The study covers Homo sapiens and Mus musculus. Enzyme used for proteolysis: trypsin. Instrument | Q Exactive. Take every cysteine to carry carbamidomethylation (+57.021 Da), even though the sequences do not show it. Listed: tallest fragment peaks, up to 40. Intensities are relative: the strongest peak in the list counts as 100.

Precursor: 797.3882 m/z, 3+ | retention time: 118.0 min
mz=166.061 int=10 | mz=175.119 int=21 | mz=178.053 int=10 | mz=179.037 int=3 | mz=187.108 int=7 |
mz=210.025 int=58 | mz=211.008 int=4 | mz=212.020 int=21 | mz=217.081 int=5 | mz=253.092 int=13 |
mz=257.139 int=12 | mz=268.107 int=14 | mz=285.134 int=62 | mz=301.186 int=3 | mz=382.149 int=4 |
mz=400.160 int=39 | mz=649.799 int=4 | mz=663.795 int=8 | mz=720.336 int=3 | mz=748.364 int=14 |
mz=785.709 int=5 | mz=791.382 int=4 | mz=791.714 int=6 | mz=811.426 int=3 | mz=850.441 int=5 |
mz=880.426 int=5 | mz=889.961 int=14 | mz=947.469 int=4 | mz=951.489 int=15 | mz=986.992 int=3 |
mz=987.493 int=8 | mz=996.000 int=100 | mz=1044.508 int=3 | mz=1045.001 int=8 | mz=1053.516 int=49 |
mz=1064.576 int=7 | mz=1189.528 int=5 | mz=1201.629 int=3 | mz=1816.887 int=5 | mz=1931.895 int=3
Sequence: FHDPDSAVVAQHLTNTVFVDR and a sodium ion in place of a proton (+21.982 Da), position not fixed by the fragments 40%; anything else 60%
Observed mass: 2389.143 Da
What each peak is: y1 at 175.12 | y7 at 850.44 | y8 at 951.49 | y9 at 1064.58 | y10 at 1201.63 | y17²⁺ at 947.47 | y18²⁺ at 996.00 | y19²⁺ at 1053.52 | y20³⁺ at 748.36 | b2 at 285.13 | b3 at 400.16 | b11 at 1189.53 | b12²⁺ at 663.80 | b13²⁺ at 720.34 | y18-H2O²⁺ at 986.99 | y18-NH3²⁺ at 987.49 | y19-H2O²⁺ at 1044.51 | y19-NH3²⁺ at 1045.00 | b3-H2O at 382.15 | a2 at 257.14 | parent-H2O³⁺ at 791.38 | parent-NH3³⁺ at 791.71 | internal-HD at 253.09